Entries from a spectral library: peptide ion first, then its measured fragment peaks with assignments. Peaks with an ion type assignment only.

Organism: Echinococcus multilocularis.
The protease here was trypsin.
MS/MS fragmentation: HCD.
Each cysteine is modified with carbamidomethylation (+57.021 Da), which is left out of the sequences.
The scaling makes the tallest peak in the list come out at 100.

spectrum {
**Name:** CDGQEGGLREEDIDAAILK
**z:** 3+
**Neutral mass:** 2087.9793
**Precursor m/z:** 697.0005
Ion m/z | I(rel) | annotation
:-: | :-: | :-:
147.113 | 75 | y1+
186.088 | 14 | int. GQ
199.180 | 47 | int. IL-CO
227.175 | 36 | int. IL
242.186 | 12 | y2-H2O+
248.070 | 15 | a2+
260.197 | 100 | y2+
276.065 | 70 | b2+
315.075 | 16 | b3-H2O+
333.086 | 43 | b3+
373.279 | 23 | y3+
461.143 | 12 | b4+
515.359 | 35 | y5+
630.385 | 14 | y6+
750.404 | 62 | y14++
814.942 | 27 | y15++
907.470 | 58 | y17++
964.974 | 17 | y18++
}
Probability correct: 99%

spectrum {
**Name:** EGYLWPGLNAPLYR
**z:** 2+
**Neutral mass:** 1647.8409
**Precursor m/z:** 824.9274
Ion m/z | I(rel) | annotation
:-: | :-: | :-:
136.076 | 68 | imm(Y)
155.082 | 5 | int. PG
159.092 | 27 | imm(W)
175.119 | 21 | y1+
187.071 | 8 | b2+
211.144 | 6 | int. PL
350.134 | 26 | b3+
500.783 | 6 | y9++
631.286 | 6 | b5-H2O+
733.395 | 6 | y6+
903.505 | 6 | y8+
983.538 | 5 | y9-NH3+
1000.558 | 100 | y9+
1186.638 | 10 | y10+
}
Probability correct: 99%

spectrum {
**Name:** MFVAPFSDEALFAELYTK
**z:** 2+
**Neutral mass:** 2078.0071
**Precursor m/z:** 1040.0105
Ion m/z | I(rel) | annotation
:-: | :-: | :-:
147.113 | 5 | y1+
169.097 | 6 | int. AP
217.134 | 16 | int. PF-CO
245.128 | 9 | int. PF
247.145 | 6 | int. FV
248.162 | 8 | y2+
251.121 | 58 | a2+
279.116 | 100 | b2+
318.182 | 9 | int. FVA
378.185 | 46 | b3+
411.225 | 9 | y3+
447.188 | 12 | int. PFSD
449.223 | 4 | b4+
524.308 | 7 | y4+
576.229 | 8 | int. PFSDE
647.268 | 10 | int. PFSDEA
653.347 | 7 | y5+
724.386 | 9 | y6+
815.902 | 5 | y14++
871.457 | 15 | y7+
984.547 | 8 | y8+
1055.584 | 6 | y9+
1184.626 | 6 | y10+
1299.661 | 6 | y11+
1386.671 | 10 | y12+
1533.736 | 4 | y13+
1630.807 | 16 | y14+
}
Probability correct: 99%